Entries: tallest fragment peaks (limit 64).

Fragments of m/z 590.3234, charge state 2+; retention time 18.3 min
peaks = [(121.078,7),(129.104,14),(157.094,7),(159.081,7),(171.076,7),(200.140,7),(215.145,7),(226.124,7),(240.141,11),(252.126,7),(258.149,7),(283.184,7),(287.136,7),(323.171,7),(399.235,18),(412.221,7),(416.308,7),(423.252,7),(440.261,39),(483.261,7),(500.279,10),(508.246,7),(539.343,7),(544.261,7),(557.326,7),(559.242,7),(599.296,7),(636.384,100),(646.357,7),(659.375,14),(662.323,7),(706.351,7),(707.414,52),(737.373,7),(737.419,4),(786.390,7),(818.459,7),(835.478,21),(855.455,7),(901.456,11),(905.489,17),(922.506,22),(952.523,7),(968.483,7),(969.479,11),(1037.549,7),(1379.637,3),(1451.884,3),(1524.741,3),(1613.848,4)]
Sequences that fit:
  ASVSQAPVPAPR [strong]
Modifications: none | Formula: C51H86N16O16 | Theoretical neutral mass: 1178.6408 Da | Mass error: -7.2 ppm | Intensity explained: 47% | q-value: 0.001 | Precursor neutral mass: 1178.632 Da | Stretches of unproven order: A1-V3, P7-V8, P9-R12
Assigned peaks: 440.261 (y4) | 636.384 (y6) | 707.414 (y7) | 835.478 (y8) | 922.506 (y9) | 258.149 (b3) | 818.459 (y8-NH3) | 905.489 (y9-NH3) | 287.136 (SQA internal)

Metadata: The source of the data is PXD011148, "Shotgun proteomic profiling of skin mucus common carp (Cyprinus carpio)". Species: Cyprinus carpio. Sample conditions: material: skin mucus; treatment: Ichthyophthirius multifiliis exposure by cohabitation; time: 9 days post-exposure; group: exposed 9 days. Enzyme: trypsin. Data acquired on TripleTOF 5600.